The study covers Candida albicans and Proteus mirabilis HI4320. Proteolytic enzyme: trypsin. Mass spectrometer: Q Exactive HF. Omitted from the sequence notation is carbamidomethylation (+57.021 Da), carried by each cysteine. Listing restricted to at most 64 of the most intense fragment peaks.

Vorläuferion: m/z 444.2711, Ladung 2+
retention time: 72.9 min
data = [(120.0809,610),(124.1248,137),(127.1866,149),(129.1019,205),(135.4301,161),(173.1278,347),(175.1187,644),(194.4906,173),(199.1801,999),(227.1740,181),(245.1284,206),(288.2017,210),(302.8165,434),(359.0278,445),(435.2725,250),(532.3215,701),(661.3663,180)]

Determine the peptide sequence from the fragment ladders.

Precursor (2+) at m/z 444.2711: neutral mass 886.528 Da.

From a start of water plus a proton (19.018), the y ions read from the C-terminal end:
y1 175.1187: +156.1009 = R
y2 288.2017: +113.0830 = L/I
y3 435.2725: +147.0708 = F
y4 532.3215: +97.0490 = P
y5 661.3663: +129.0448 = E
Gap from the last y ion to MH+: 226.17 = maybe L/I + L/I

These steps get as far as [gap 226.17]EPFLR, leaving the gaps open. I and L are not distinguished.

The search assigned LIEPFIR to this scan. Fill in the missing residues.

226.17 Da is LI, whose residues add up to 226.168.
The whole peptide comes to 886.528 Da, against 886.528 measured.

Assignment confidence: near certain
What each peak is:
* 120.0809 = immonium F
* 175.1187 = y_1
* 199.1801 = a_2
* 227.1740 = b_2
* 245.1284 = internal-PF
* 288.2017 = y_2
* 435.2725 = y_3
* 532.3215 = y_4
* 661.3663 = y_5